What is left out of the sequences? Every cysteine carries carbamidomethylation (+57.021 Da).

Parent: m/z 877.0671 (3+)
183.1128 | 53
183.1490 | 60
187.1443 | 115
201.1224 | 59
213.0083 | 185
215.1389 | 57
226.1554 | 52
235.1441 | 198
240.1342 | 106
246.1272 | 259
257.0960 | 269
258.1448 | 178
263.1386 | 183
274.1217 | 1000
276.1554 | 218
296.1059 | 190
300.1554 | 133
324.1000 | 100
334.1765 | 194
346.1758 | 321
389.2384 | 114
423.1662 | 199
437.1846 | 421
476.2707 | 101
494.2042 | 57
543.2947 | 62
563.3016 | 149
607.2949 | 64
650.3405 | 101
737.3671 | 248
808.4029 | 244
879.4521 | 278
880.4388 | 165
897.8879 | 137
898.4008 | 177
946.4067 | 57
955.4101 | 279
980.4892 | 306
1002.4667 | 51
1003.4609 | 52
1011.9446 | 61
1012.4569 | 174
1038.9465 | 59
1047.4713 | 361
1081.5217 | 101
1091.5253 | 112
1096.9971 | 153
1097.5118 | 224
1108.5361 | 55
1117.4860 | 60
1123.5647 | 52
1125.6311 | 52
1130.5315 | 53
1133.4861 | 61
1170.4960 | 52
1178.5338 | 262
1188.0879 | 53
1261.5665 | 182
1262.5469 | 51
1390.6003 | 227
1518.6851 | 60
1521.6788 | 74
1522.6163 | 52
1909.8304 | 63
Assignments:
* 276.16 = y2
* 389.24 = y3
* 476.27 = y4
* 563.30 = y5
* 650.34 = y6
* 737.37 = y7
* 808.40 = y8
* 879.45 = y9
* 980.49 = y10
* 1108.54 = y11
* 1518.69 = y14
* 897.89 = y16²⁺
* 1909.83 = y17
* 955.41 = y17²⁺
* 1011.94 = y18²⁺
* 1047.47 = y19²⁺
* 1097.00 = y20²⁺
* 1178.53 = y21²⁺
* 274.12 = b2
* 437.18 = b3
* 607.29 = b5
* 1390.60 = b11
* 258.14 = y2-H2O
* 1091.53 = y11-NH3
* 946.41 = y17-H2O²⁺
* 1038.95 = y19-NH3²⁺
* 246.13 = a2
* 183.11 = int. SL-H2O
* 201.12 = int. SL
* 235.14 = int. YV-CO
* 263.14 = int. YV
* 296.11 = int. CY-CO
* 300.16 = int. ALD
* 324.10 = int. CY
* 334.18 = int. YVA
* 423.17 = int. CYV
* 494.20 = int. CYVA
Likeliest peptide: LCYVALDFEQEMQTAASSSSLEK, carrying a sodium ion in place of a proton (+21.982 Da) at an undetermined site [fairly confident, 90%]

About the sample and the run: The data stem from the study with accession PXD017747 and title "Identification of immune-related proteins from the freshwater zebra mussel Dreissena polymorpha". Sample: Dreissena polymorpha. Digested with trypsin. Spectrometer: Q Exactive HF.